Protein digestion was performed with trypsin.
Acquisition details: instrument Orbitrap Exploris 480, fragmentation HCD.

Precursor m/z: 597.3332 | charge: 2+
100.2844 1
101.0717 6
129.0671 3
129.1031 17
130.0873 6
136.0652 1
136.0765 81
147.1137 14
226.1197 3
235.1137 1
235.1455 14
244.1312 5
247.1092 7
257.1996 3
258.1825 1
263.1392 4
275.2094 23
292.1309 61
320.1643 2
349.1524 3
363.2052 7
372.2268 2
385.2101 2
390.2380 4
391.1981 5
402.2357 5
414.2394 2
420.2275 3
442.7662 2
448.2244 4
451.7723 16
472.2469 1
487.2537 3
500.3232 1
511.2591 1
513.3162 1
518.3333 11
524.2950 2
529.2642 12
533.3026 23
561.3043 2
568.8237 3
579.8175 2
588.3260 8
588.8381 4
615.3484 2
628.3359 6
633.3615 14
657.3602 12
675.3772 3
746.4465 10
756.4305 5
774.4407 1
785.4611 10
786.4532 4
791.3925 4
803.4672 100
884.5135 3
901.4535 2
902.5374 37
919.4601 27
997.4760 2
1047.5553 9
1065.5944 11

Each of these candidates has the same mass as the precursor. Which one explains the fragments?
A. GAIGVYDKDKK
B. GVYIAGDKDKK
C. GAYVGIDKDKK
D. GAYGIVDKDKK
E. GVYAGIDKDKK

GAYVGIDKDKK, option C.

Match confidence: 99%
What each peak is: y7 at 803.4672; Imm-Y at 136.0765; b3 at 292.1309; y8 at 902.5374; b9 at 919.4601; y9(2+) at 533.3026; y2 at 275.2094; y1-H2O at 129.1031; y8(2+) at 451.7723; internal YV-CO at 235.1455; y5 at 633.3615; y1 at 147.1137; y4 at 518.3333; y9 at 1065.5944; y6 at 746.4465; y7-H2O at 785.4611; b10 at 1047.5553; p-H2O(2+) at 588.3260; a4 at 363.2052; y1-NH3 at 130.0873; a2 at 101.0717; y7(2+) at 402.2357; b4 at 391.1981; internal DK at 244.1312; b5 at 448.2244; y3 at 390.2380; internal YV at 263.1392; b2 at 129.0671; a5 at 420.2275; y2-H2O at 257.1996; y10(2+) at 568.8237; internal DKDK at 487.2537; y3-H2O at 372.2268; y9-H2O(2+) at 524.2950; y5-H2O at 615.3484; internal YVG at 320.1643; b9-H2O at 901.4535; internal GIDK at 414.2394; y8-H2O(2+) at 442.7662; b6 at 561.3043; internal VGID at 385.2101; internal IDKD at 472.2469; y2-NH3 at 258.1825; y4-H2O at 500.3232